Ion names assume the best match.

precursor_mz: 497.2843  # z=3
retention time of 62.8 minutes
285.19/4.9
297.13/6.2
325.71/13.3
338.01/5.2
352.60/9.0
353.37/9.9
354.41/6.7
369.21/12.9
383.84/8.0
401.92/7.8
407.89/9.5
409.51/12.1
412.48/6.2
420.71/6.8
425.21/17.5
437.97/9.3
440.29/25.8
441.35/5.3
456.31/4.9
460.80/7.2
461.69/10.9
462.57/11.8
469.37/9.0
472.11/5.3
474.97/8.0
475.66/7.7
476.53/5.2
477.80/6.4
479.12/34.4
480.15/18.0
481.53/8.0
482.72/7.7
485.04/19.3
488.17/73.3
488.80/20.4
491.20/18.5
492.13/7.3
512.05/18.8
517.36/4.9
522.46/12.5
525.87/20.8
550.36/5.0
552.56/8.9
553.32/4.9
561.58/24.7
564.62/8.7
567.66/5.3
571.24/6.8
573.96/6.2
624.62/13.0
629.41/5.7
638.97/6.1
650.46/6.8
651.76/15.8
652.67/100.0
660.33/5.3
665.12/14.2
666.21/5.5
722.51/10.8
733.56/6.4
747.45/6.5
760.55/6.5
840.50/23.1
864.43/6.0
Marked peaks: y(6)++ = 325.71, y(3)+ = 369.21, b(7)++ = 420.71, y(4)+ = 440.29, y(4)+ isotope = 441.35, b(8)++ = 469.37, y(9)++ = 488.17, b(9)++ = 525.87, b(10)-H2O++ = 552.56, b(10)++ = 561.58, y(6)+ = 650.46, y(11)++ = 652.67, b(7)+ = 840.50
Ranked matches:
* SVYR[+10.0083]PLNPLAPSR[+10.0083]: 99%
Formula: C54[13C]12H108N12[15N]8O18; Intensity explained: 40%; Protein: ERO1-like protein beta (Ero1b, Q8R2E9); Residues: 212-224; Measured neutral mass: 1488.831 Da; Order not fixed by the main ion series: S1-V2, Y3-R4, P5-N7, P11-R13

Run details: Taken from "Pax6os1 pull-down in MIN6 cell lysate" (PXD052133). Organism(s): Mus musculus. Recorded for this sample: strain: MIN6; material: cell lysate; treatment: RNA pull-down; bait: Pax6os1 (heavy) mixed with Slc16a1 3' UTR control (light). The proteins were cleaved with trypsin. Peptides were fragmented with CID and the spectra were recorded on Orbitrap Fusion. Expect fragment mass errors of up to 0.5 m/z.